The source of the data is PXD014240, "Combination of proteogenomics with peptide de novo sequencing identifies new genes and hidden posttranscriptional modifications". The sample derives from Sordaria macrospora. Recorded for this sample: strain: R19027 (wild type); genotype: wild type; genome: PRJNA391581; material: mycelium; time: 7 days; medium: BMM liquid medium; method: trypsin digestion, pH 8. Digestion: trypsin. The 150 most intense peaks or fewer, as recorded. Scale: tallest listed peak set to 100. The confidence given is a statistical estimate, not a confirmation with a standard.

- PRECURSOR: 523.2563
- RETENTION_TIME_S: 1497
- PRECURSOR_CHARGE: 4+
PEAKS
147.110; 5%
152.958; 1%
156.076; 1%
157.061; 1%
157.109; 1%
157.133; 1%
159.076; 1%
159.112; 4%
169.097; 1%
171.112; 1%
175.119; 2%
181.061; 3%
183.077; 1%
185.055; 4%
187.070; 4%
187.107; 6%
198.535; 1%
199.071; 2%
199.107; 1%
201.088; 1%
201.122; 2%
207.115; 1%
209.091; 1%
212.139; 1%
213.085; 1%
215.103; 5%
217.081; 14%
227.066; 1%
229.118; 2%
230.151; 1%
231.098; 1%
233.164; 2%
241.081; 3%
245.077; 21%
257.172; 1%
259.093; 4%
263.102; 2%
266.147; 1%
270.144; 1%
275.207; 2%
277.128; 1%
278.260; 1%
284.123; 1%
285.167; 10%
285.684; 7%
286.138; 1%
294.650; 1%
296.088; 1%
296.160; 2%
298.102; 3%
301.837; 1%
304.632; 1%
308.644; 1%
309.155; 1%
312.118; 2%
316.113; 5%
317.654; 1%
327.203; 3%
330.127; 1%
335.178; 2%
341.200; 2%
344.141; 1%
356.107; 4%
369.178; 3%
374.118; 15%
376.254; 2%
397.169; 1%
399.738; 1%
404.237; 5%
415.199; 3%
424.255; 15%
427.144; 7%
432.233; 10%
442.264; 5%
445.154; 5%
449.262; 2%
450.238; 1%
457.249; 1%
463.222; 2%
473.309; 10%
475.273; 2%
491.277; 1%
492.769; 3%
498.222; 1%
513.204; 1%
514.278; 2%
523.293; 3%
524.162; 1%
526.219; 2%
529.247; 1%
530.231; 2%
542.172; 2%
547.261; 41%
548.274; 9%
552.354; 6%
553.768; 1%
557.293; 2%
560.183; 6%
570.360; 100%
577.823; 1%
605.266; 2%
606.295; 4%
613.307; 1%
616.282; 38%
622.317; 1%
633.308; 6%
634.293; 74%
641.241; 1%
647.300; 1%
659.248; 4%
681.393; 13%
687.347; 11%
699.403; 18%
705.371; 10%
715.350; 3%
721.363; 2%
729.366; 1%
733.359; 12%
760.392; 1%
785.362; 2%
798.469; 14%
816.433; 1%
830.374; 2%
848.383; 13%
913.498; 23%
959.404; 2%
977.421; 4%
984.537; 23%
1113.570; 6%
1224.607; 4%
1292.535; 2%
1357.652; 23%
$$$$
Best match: RQFDSVDEEADVEPPTKK
Certainty: confident
PTMs: none; Monoisotopic mass: 2088.9964 Da; Matched intensity: 82%; Bonds covered: 16 of 17; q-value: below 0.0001; Protein's organism: Sordaria macrospora; Observed mass: 2088.996 Da; Residues whose order the peaks leave open: R1-Q2
Peak identities: 147.110 is y1 | 159.076 is internal AD-CO | 159.112 is internal SV-CO | 169.097 is internal SV-H2O | 171.112 is internal PT-CO | 183.077 is internal EA-H2O | 187.070 is internal AD | 187.107 is internal SV | 199.107 is internal PT | 201.088 is internal EA | 201.122 is internal VE-CO | 212.139 is internal TK-H2O | 215.103 is internal VD | 217.081 is internal DE-CO | 227.066 is internal DE-H2O | 229.118 is internal VE | 230.151 is internal TK | 231.098 is internal EE-CO | 241.081 is internal EE-H2O | 245.077 is internal DE | 257.172 is a2 | 259.093 is internal EE | 263.102 is internal FD | 275.207 is y2 | 285.167 is b2 | 285.684 is y5²⁺ | 286.138 is internal ADV | 296.160 is internal PPT | 298.102 is internal EAD-H2O | 308.644 is b5-H2O²⁺ | 312.118 is internal EEA-H2O | 316.113 is internal EAD | 317.654 is b5²⁺ | 327.203 is internal PTK | 330.127 is internal EEA | 341.200 is y6-H2O²⁺ | 356.107 is internal DEE-H2O | 374.118 is internal DEE | 376.254 is y3 | 399.738 is y7²⁺ | 404.237 is a3 | 424.255 is internal PPTK | 432.233 is b3 | 445.154 is internal DEEA | 457.249 is y8²⁺ | 473.309 is y4 | 492.769 is y9²⁺ | 529.247 is b4-H2O | 530.231 is b4-NH3 | 547.261 is b4 | 552.354 is y5-H2O | 557.293 is y10²⁺ | 570.360 is y5 | 606.295 is a5 | 613.307 is y11-NH3²⁺ | 616.282 is b5-H2O | 634.293 is b5 | 681.393 is y6-H2O | 699.403 is y6 | 715.350 is b6-H2O | 733.359 is b6 | 798.469 is y7 | 830.374 is b7-H2O | 848.383 is b7 | 913.498 is y8 | 977.421 is b8 | 984.537 is y9 | 1113.570 is y10 | 1224.607 is y11-H2O | 1292.535 is b11 | 1357.652 is y12